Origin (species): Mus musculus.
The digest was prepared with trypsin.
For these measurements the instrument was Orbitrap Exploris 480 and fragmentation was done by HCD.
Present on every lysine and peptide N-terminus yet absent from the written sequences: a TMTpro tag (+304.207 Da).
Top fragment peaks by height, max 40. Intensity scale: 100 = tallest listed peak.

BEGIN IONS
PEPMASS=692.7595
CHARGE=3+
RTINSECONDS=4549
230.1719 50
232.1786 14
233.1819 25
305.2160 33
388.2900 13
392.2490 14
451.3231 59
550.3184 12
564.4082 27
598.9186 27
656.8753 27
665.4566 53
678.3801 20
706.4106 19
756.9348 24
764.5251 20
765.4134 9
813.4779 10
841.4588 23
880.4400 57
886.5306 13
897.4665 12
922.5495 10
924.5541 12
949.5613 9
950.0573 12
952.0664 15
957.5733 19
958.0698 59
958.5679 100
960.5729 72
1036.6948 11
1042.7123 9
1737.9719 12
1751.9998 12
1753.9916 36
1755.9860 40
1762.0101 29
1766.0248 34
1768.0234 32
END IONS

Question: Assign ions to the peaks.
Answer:
tag ion 305.2160
b(1) 392.2490
y(1) 451.3231
b(3) 550.3184
y(2) 564.4082
y(5)(2+) 598.9186
b(7)(2+) 656.8753
y(3) 665.4566
b(4) 678.3801
b(8)(2+) 706.4106
b(9)(2+) 756.9348
y(4) 764.5251
b(5) 765.4134
b(10)(2+) 813.4779
b(6) 880.4400

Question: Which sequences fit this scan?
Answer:
#1 SGTQSDKVTLK, 99%

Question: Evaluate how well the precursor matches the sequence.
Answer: The error is +7.6 ppm, given a calculated m/z of 692.7542.